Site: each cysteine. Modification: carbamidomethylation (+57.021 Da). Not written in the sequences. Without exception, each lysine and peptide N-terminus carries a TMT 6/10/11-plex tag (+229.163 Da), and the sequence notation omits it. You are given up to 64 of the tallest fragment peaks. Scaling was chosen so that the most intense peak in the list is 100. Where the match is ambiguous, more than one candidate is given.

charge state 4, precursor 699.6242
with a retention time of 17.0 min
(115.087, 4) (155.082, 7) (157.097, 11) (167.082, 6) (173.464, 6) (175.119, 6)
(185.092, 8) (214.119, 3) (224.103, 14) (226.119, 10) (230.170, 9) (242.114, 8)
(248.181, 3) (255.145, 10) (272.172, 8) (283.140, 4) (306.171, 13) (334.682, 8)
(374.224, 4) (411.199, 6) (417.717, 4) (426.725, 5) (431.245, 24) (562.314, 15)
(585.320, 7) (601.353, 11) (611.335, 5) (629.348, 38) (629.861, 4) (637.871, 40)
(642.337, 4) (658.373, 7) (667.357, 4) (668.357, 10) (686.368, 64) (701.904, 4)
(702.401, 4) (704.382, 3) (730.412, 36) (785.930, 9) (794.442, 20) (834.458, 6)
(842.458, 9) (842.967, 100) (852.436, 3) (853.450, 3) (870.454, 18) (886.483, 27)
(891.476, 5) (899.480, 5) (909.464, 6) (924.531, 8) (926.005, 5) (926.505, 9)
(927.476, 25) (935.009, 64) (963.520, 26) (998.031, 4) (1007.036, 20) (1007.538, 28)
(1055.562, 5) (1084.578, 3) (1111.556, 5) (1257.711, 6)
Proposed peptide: SGGPTGPSGPSPQGQPPRPTQVGAVPR
Assignment confidence: very strong
Elemental formula: C117[13C]4H196N37[15N]O38
Monoisotopic mass: 2794.4677 Da
Share of listed intensity explained: 91%
Bonds covered: 16 of 26
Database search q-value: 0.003
Protein match: Putative cell fusion protein (CTHT_0014600, G0S1S1)
Organism: Chaetomium thermophilum
Observed mass: 2794.468 Da
Ions assigned:
155.082	internal GP
157.097	internal VG
167.082	internal PS-H2O
175.119	y1+
185.092	internal PS
224.103	internal GPS-H2O
226.119	internal PQ
230.170	whole tag
242.114	internal GPS
255.145	y2-NH3+
272.172	y2+
283.140	internal PQG
374.224	b2+
411.199	internal PQGQ
431.245	b3+
562.314	y16+++
601.353	a5+
611.335	b5-H2O+
629.348	b5+
637.871	y12++
658.373	a6+
668.357	b6-H2O+
686.368	b6+
701.904	y13++
702.401	y13++ M+1
730.412	y14++
785.930	y15-NH3++
794.442	y15++
834.458	y16-NH3++
842.458	a8+
842.967	y16++
852.436	b8-H2O+
870.454	b8+
886.483	y17++
899.480	a9+
909.464	b9-H2O+
924.531	y9+
926.005	y18-H2O++
926.505	y18-NH3++
927.476	b9+
935.009	y18++
963.520	y19++
998.031	y20-H2O++
1007.036	y20++
1007.538	y20++ M+1
1055.562	y21++
1111.556	b11+
1257.711	y12-NH3+

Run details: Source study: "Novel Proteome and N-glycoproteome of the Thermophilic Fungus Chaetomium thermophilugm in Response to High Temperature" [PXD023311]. Biological source: Thermochaetoides thermophila. Sample conditions: strain: CGMCC 3.17990; material: mycelium; medium: CCM medium; time: 3 days growth; temperature: 30, 50 and 55 °C mixed in one TMT set; fraction: 4. Enzyme used for proteolysis: trypsin. For these measurements the instrument was Q Exactive Plus and fragmentation was done by HCD.